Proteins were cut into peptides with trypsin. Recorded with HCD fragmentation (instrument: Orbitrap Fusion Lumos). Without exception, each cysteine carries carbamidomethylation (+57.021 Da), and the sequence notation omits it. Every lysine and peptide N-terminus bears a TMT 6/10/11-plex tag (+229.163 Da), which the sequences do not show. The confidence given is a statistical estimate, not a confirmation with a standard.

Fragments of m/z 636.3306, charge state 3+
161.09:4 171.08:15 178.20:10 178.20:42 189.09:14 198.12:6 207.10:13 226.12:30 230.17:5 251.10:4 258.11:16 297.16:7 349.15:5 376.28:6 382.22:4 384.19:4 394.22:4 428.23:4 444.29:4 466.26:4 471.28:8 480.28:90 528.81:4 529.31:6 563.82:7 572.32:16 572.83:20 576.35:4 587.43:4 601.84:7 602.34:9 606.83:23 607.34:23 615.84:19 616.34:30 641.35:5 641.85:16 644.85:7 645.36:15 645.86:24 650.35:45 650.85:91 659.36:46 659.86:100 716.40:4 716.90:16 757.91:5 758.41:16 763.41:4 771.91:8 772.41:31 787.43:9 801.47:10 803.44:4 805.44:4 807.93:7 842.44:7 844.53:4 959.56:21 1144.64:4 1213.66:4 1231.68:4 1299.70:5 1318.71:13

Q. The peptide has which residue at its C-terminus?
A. S, that is, serine.

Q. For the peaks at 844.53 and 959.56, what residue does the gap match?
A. Subtraction gives 115.03, which matches the residue mass of aspartate (D) (115.03).

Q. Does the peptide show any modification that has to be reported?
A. No modifications to list.

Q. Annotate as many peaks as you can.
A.
- y2, 207.10
- b1, 587.43
- b3, 844.53
- b4, 959.56
- b4^2, 480.28
- b5^2, 528.81
- b6^2, 572.32
- b7^2, 615.84
- b8^2, 659.36
- b10^2, 771.91
- y2-18, 189.09
- b4-18^2, 471.28
- b7-18^2, 606.83
- b8-18, 1299.70
- b8-18^2, 650.35
- b10-17^2, 763.41
- int(PQ-28), 198.12
- int(PQ), 226.12
- int(QE), 258.11
- int(PQA), 297.16
- int(SPQA), 384.19
- cleaved tag, 230.17
- b6^2 M+1, 572.83
- b7-18^2 M+1, 607.34

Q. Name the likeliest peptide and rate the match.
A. KQEDPSSSPQASTS (very strong, 99%)

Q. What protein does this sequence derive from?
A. Thiamine transporter 1 (Slc19a2, Q9EQN9), residues 485 to 498.

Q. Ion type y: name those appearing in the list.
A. y2.